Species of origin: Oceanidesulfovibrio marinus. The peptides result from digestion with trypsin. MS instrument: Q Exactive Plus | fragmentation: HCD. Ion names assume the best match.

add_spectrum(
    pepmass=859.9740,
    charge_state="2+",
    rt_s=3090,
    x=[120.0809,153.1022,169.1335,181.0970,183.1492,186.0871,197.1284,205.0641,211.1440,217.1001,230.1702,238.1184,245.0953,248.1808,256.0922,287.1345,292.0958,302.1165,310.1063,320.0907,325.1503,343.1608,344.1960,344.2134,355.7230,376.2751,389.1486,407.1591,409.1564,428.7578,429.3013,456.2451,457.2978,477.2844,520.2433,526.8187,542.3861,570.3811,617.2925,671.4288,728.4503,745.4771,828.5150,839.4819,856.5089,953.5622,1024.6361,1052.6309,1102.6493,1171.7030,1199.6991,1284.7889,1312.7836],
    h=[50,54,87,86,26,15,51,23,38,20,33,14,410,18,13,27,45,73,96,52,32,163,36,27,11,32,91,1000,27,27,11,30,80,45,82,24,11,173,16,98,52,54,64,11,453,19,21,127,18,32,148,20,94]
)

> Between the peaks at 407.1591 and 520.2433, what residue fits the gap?
Spacing 113.0842 -> leucine or isoleucine (L/I), residue mass 113.0841.

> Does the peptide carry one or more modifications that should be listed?
Yes, it has a TMT 6/10/11-plex tag on the N-terminus and oxidation on M12.

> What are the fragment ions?
310.1063	y3
407.1591	y4
520.2433	y5
344.2134	b1
457.2978	b2
570.3811	b3
671.4288	b4
728.4503	b5
856.5089	b6
953.5622	b7
1052.6309	b8
1199.6991	b9
1312.7836	b10
292.0958	y3-H2O
343.1608	y4-CH4SO
389.1486	y4-H2O
456.2451	y5-CH4SO
839.4819	b6-NH3
429.3013	a2
542.3861	a3
828.5150	a6
1024.6361	a8
1171.7030	a9
1284.7889	a10
169.1335	int(PV-CO)
183.1492	int(LP-CO)
186.0871	int(GQ)
197.1284	int(PV)
205.0641	int(M[Oxidation]G)
211.1440	int(LP)
217.1001	int(PM[Oxidation]-CO)
245.0953	int(PM[Oxidation])
287.1345	int(TGQ)
302.1165	int(PM[Oxidation]G)
344.1960	int(PVF)
120.0809	immonium F
230.1702	whole tag

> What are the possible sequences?
- [TMT6plex]-NLITGQPVFLPM[Oxidation]GS: firm, 99%

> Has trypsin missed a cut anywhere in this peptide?
Missed cleavages: none.

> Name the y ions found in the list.
y3, y4 and y5.

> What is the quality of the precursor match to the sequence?
theoretical_mz=859.9711; error=+3.4 ppm.

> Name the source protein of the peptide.
Pyridine nucleotide-disulfide oxidoreductase (E8L03_12370, A0ABX6NGD9), residues 299 to 312 (other genes whose proteins hold it: 1).